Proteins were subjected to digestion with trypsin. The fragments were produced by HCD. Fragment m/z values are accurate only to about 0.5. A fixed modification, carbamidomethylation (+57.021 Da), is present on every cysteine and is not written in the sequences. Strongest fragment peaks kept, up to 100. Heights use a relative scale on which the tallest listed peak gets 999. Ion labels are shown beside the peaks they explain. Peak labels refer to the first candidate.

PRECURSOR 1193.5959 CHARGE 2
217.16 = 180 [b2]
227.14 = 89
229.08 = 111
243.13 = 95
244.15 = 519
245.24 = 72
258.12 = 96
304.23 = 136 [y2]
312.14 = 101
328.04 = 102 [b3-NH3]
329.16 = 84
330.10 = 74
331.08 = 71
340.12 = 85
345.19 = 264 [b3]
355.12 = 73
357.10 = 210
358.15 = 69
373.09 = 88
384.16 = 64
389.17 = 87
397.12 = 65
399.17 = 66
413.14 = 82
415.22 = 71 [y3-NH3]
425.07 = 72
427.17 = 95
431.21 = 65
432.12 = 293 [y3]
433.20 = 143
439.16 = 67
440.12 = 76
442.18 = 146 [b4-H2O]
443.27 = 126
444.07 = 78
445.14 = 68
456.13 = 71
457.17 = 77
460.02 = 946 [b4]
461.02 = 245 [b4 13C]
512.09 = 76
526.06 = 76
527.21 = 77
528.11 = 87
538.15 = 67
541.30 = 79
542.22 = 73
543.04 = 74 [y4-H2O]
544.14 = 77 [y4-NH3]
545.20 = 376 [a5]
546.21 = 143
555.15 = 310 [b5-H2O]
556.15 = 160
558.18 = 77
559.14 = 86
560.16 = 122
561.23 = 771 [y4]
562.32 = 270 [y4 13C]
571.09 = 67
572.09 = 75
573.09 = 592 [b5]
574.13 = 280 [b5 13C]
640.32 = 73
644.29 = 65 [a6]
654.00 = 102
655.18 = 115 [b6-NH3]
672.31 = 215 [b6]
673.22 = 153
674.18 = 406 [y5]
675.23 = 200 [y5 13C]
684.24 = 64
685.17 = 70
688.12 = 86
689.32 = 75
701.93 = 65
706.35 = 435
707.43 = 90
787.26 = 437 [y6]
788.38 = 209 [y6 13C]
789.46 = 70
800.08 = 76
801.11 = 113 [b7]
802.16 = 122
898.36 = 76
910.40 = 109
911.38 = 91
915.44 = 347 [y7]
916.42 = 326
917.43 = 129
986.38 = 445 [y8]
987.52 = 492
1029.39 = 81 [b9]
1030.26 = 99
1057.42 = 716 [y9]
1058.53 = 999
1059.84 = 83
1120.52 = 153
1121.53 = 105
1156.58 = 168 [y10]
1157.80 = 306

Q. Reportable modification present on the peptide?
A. No modification to report.

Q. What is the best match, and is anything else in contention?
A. SEQDIVEDLNSVAAQLIEQER, probability 0.99

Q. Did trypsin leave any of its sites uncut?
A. Count: 0.